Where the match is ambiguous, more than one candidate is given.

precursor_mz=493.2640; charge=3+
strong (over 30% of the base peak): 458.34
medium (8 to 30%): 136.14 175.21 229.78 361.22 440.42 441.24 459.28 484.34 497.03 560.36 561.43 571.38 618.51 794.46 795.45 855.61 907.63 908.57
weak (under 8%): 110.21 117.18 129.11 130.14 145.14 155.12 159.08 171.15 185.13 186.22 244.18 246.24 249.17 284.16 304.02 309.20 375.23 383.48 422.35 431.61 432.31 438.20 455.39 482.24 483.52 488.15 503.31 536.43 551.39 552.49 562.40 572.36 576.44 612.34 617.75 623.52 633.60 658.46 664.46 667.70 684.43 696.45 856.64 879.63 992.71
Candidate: SGVLEHGNILPGER
Confidence: 0.99
Not ruled out: none
Modifications: none; Elemental formula: C63H104N20O21; Precursor mass error: +1.1 ppm; Backbone bonds with an ion: 9 of 13; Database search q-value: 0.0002
Fragment assignments:
| m/z | ion |
|---|---|
| 110.21 | immonium H |
| 117.18 | a2 |
| 145.14 | b2 |
| 175.21 | y1 |
| 229.78 | y4^2 |
| 244.18 | b3 |
| 361.22 | y3 |
| 441.24 | y4-17 |
| 458.34 | y4 |
| 459.28 | y4+i |
| 497.03 | y9^2 |
| 571.38 | y5 |
| 572.36 | y5+i |
| 623.52 | b6 |
| 684.43 | y6 |
| 794.46 | b8 |
| 795.45 | b8+i |
| 855.61 | y8 |
| 856.64 | y8+i |
| 907.63 | b9 |
| 908.57 | b9+i |

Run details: Digestion protease: trypsin. Spectra were acquired by HCD fragmentation; the instrument was Orbitrap Fusion. Fragments were measured at unit resolution, so match them within 0.5 m/z.